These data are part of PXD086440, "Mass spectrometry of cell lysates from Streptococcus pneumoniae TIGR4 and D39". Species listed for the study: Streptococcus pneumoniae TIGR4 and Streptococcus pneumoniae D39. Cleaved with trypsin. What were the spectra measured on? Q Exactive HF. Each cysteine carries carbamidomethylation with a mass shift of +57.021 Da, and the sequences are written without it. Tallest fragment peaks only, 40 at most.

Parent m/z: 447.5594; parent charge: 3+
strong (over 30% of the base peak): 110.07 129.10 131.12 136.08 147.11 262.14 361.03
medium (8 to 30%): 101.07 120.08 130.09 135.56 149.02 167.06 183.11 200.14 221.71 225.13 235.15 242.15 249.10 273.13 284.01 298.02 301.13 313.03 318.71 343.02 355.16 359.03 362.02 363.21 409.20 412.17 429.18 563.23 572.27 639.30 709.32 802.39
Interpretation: LQVYQHYFDK, probability 99%
Modifications: none | Molecular formula: C64H89N15O17 | Precursor error: +0.2 ppm | Backbone bonds with an ion: 6 of 9 | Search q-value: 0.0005 | Source protein: Oligoendopeptidase F (pepF, A0A0H2ZL72) | Protein's organism: Streptococcus pneumoniae | Residues whose order the peaks leave open: L1-Q2, V3-Q5
Ion assignments:
147.11 y1
262.14 y2
409.20 y3
572.27 y4
709.32 y5
242.15 b2
129.10 y1-H2O
130.09 y1-NH3
225.13 b2-NH3
429.18 internal-YQH
101.07 imm Q
110.07 imm H
120.08 imm F
136.08 imm Y